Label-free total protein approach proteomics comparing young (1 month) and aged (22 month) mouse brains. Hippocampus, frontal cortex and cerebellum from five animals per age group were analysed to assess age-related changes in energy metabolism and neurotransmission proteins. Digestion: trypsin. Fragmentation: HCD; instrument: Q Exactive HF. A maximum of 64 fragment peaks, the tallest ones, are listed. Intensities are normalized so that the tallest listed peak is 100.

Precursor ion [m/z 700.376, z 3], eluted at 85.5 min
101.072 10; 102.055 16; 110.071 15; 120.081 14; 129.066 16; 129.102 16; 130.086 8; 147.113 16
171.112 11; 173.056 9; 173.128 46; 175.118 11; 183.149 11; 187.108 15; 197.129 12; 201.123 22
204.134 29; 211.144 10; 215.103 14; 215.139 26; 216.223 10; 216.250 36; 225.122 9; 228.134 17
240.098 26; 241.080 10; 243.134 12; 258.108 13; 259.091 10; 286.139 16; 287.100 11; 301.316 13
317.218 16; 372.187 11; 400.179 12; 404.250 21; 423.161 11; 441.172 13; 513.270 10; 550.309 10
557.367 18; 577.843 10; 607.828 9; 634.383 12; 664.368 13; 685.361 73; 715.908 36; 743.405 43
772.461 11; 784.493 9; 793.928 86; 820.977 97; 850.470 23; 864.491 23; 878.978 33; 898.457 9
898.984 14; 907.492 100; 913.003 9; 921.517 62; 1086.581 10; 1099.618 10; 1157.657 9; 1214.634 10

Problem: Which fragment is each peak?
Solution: 147.113: y_1 | 204.134: y_2 | 317.218: y_3 | 404.250: y_4 | 1099.618: y_10 | 550.309: y_10++ | 1214.634: y_11 | 607.828: y_11++ | 664.368: y_12++ | 743.405: y_14++ | 793.928: y_15++ | 850.470: y_16++ | 878.978: y_17++ | 907.492: y_18++ | 173.056: b_2 | 286.139: b_3 | 400.179: b_5 | 513.270: b_6 | 129.102: y_1-H2O | 130.086: y_1-NH3 | 187.108: y_2-NH3 | 898.984: y_18-NH3++ | 372.187: a_5 | 228.134: IGG internal | 101.072: immonium Q

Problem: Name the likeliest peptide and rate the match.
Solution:
#1 GDIGGLTSALDNQRSPLSLGK: near certain, 99%

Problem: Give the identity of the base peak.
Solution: The ion observed at m/z 907.492 is y_18++. It represents the last 18 residues (GGLTSALDNQRSPLSLGK), charge 2+.